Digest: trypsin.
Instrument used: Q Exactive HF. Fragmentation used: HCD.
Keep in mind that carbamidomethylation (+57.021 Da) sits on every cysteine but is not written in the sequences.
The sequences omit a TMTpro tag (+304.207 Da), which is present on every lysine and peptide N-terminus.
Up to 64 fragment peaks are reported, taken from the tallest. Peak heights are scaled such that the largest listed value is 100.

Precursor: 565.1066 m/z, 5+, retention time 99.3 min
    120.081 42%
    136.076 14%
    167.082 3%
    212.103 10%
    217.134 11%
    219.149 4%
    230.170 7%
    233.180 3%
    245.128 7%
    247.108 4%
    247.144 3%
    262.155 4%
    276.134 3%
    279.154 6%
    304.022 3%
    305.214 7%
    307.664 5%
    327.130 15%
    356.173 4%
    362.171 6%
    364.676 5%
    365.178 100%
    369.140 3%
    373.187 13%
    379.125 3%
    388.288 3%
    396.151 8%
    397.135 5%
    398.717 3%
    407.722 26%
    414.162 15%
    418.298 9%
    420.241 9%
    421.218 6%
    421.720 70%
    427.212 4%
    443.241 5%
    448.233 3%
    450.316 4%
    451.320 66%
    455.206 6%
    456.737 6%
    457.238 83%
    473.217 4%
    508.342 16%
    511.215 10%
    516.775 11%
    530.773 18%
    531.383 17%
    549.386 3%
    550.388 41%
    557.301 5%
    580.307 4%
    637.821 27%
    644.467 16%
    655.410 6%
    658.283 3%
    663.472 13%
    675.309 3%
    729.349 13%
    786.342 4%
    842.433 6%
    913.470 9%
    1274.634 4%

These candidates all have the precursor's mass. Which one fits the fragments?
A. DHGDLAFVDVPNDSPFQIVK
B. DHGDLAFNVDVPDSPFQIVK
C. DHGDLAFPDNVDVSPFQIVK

Choose A, DHGDLAFVDVPNDSPFQIVK. The b and y ion matches total 17 for A, 14 for B and 14 for C.

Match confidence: confident, 99%
Peak labels: 365.178 = b4++, 457.238 = b6++, 421.720 = b5++, 451.320 = y1, 120.081 = imm(F), 550.388 = y2, 637.821 = b9++, 530.773 = b7++, 327.130 = int(PND), 414.162 = int(PNDS), 729.349 = b4, 373.187 = int(PFQ), 663.472 = y3, 217.134 = int(PF-CO), 212.103 = int(PN), 511.215 = int(PNDSP), 913.470 = b6, 420.241 = b1, 305.214 = tag ion, 245.128 = int(PF), 362.171 = int(FVD), 279.154 = b2++, 842.433 = b5, 307.664 = b3++, 557.301 = b2, 219.149 = int(FV-CO), 356.173 = b4-H2O++, 580.307 = b8++, 1274.634 = b9, 448.233 = b6-H2O++, 658.283 = int(PNDSPF), 247.144 = int(FV), 276.134 = int(FQ)